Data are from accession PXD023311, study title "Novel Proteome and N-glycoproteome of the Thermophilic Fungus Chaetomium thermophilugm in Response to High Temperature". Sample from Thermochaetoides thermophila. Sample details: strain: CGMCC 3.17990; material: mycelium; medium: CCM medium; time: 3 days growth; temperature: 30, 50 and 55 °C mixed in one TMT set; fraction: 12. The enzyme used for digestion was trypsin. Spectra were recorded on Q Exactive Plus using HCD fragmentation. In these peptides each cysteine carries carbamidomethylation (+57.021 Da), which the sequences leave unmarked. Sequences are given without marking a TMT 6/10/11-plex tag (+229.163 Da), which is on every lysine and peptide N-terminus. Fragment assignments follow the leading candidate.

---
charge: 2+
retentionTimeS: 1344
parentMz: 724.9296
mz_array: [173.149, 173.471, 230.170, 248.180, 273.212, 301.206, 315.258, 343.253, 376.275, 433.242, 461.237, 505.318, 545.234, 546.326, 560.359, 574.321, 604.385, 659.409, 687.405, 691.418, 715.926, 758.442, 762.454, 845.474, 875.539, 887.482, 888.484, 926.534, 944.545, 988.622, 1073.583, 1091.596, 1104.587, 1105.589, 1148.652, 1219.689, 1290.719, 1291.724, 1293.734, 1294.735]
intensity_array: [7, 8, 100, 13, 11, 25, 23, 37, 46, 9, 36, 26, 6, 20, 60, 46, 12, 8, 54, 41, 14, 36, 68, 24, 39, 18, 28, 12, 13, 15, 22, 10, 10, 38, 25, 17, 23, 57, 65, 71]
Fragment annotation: [(376.28, "y1"), (505.32, "y2"), (604.39, "y3"), (691.42, "y4"), (762.45, "y5"), (875.54, "y6"), (988.62, "y7"), (1148.65, "y8"), (301.21, "b1"), (461.24, "b2"), (574.32, "b3"), (687.41, "b4"), (758.44, "b5"), (845.47, "b6"), (944.55, "b7"), (1073.58, "b8"), (926.53, "b7-18"), (273.21, "a1"), (433.24, "a2"), (546.33, "a3"), (659.41, "a4"), (715.93, "parent-18^2"), (230.17, "intact tag")]
Rank 1: ACLIASVEK (0.99)
Mods: only the fixed ones | Formula: C58[13C]8H115N13[15N]2O18S | Mass error: -1.9 ppm | Explained intensity: 59% | Bonds covered: 8 of 8 | Precursor neutral mass: 1447.845 Da